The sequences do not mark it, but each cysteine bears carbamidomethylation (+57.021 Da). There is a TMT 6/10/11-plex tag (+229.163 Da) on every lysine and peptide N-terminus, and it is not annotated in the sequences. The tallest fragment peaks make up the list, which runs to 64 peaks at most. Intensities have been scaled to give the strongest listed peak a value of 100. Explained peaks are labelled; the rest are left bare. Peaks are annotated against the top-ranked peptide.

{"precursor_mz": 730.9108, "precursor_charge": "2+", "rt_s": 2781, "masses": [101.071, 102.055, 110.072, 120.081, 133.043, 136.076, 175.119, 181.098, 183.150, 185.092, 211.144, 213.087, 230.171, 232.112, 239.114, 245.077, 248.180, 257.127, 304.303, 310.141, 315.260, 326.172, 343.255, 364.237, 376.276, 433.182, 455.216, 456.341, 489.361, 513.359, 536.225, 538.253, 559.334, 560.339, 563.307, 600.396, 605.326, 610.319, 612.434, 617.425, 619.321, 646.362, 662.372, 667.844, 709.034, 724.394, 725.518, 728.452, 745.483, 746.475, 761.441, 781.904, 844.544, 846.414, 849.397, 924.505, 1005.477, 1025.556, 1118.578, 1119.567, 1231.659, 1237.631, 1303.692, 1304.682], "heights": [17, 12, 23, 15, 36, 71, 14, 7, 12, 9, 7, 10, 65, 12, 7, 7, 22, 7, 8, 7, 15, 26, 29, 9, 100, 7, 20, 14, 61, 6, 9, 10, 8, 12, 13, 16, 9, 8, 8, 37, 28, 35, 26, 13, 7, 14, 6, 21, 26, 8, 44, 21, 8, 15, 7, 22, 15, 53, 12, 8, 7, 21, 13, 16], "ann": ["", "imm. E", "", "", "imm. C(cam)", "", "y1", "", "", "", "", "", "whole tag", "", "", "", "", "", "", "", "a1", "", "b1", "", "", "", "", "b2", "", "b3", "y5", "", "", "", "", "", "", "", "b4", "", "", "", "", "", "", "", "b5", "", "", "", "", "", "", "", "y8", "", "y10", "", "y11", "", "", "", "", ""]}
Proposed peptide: LLGVLAESCGGR [90%]
Mods: only the fixed ones
Chemical formula: C59[13C]4H110N17[15N]O19S
Mass error: +3.5 ppm
Matched intensity: 20%
Bond coverage: 7 of 11
Protein's organism: Rattus norvegicus
Neutral mass: 1459.807 Da

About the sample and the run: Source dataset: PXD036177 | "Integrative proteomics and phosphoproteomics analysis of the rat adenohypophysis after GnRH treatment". The sample is from Rattus norvegicus. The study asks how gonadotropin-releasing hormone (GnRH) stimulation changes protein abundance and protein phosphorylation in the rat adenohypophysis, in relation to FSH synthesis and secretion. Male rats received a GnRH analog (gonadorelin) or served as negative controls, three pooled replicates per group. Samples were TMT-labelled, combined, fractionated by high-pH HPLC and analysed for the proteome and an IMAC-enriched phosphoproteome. Digestion: trypsin. The fragmentation method was HCD, and the measurements were made on Q Exactive HF.